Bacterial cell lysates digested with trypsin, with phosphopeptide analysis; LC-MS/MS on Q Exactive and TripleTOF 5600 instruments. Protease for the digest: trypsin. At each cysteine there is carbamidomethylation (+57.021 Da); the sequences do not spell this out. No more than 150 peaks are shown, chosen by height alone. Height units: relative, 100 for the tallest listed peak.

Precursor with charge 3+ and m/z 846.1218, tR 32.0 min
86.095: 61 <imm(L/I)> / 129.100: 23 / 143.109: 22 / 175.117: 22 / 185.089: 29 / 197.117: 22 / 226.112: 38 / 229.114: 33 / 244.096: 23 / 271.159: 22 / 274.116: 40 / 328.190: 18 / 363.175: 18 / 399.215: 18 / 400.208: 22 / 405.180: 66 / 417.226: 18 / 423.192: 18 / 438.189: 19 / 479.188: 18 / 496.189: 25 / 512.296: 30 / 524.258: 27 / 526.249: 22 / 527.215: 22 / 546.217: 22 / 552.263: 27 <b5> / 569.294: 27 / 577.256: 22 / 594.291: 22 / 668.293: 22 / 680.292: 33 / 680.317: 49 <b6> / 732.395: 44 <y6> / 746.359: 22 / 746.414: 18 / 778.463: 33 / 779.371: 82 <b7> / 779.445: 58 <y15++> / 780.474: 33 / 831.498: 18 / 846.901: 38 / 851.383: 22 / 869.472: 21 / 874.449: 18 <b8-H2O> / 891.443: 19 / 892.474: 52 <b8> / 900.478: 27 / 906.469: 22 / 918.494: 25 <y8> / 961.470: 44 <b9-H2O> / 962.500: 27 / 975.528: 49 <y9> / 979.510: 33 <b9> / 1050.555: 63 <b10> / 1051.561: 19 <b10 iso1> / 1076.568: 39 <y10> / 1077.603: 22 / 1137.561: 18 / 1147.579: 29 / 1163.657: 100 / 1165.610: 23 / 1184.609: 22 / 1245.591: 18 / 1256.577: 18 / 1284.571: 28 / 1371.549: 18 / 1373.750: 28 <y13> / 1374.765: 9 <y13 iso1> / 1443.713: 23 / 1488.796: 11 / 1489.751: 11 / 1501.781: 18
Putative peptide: (pyro)-QGVHFQVISALPSLTGSVCLLQAK 90%
Elemental formula: C114H186N30O33S | Calculated monoisotopic mass: 2535.3519 Da | Mass error: -3.3 ppm | Matched intensity: 33% | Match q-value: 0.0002 | Species: Helicobacter pylori | Observed mass: 2535.344 Da | Order not fixed by the main ion series: Q1-F5, P12-L14, S17-V18, C19-K24